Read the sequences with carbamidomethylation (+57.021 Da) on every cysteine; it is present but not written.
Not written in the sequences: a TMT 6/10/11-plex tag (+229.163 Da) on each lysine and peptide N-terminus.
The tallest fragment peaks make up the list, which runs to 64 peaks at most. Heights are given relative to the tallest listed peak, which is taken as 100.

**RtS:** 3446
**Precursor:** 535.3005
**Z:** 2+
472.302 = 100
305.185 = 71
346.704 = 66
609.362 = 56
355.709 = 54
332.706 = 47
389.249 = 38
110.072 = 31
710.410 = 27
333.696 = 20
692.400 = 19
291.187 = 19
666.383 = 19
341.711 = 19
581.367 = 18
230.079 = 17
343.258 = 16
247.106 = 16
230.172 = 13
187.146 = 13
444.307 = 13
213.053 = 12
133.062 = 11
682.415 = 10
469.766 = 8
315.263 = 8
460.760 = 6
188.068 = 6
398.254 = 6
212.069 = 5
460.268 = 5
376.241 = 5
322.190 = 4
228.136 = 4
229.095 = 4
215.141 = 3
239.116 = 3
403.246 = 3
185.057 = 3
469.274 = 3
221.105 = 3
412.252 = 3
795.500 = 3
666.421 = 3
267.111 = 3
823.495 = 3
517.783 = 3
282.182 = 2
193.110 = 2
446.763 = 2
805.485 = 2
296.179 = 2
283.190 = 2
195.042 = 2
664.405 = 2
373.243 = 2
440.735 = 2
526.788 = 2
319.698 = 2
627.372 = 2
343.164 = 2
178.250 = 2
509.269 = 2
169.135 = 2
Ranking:
1. LEHTINN [98%]
Modifications: only the fixed ones
Elemental formula: C43[13C]4H77N12[15N]O15
Precursor mass error: +9.1 ppm
Intensity explained: 63%
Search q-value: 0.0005
From protein: Flagellin (Dhaf_4189, B8FTV4)
Residues: 323-329
Species: Desulfitobacterium hafniense
Observed mass: 1068.586 Da
Order taken from the database: none
Assignments:
  133.062 y1
  247.106 y2
  343.258 b1
  472.302 b2
  609.362 b3
  710.410 b4
  355.709 b4^2
  823.495 b5
  412.252 b5^2
  469.274 b6^2
  229.095 y2-H2O
  230.079 y2-NH3
  343.164 y3-NH3
  692.400 b4-H2O
  346.704 b4-H2O^2
  805.485 b5-H2O
  403.246 b5-H2O^2
  460.268 b6-H2O^2
  460.760 b6-NH3^2
  315.263 a1
  444.307 a2
  581.367 a3
  682.415 a4
  795.500 a5
  526.788 prec-NH3^2
  187.146 internal-TI-CO
  215.141 internal-TI
  221.105 internal-HT-H2O
  228.136 internal-IN
  239.116 internal-HT
  267.111 internal-EH
  110.072 Imm-H
  230.172 tag ion

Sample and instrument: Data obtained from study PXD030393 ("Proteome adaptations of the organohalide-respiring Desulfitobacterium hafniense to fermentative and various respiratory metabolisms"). The sample was taken from Desulfitobacterium hafniense DCB-2. Conditions of this sample: strain: DCB-2; material: cells; extract: OFF-Gel peptide fraction; fraction: 04. The digest was prepared with trypsin. MS/MS on Orbitrap Fusion Lumos, fragmentation by HCD.